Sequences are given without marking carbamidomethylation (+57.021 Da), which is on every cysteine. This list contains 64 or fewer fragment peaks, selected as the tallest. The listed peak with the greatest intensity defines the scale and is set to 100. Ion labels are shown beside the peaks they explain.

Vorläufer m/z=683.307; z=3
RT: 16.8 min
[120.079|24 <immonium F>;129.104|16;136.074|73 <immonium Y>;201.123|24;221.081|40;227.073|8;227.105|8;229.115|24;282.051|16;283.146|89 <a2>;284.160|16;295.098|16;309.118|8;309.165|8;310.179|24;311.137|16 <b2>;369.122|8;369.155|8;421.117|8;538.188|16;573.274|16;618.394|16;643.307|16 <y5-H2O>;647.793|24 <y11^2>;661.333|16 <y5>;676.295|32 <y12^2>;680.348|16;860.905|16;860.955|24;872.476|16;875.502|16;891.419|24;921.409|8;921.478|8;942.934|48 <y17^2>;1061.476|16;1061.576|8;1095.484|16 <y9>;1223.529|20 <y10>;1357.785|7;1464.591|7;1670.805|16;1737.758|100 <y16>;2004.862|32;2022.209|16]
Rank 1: YFGSELGAQTSMDEDKNR (confidence 0.90)
Chemical formula: C85H130N24O33S; Calculated mass: 2046.8953 Da; Bond coverage: 7 of 17; Observed mass: 2046.899 Da

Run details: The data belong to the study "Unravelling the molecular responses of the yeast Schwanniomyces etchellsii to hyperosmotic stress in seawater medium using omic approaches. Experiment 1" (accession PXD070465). The sample: organism: Schwanniomyces etchellsii; strain: CECT 11406; material: yeast cells. Cleavage enzyme: trypsin. Which instrument? TripleTOF 6600+.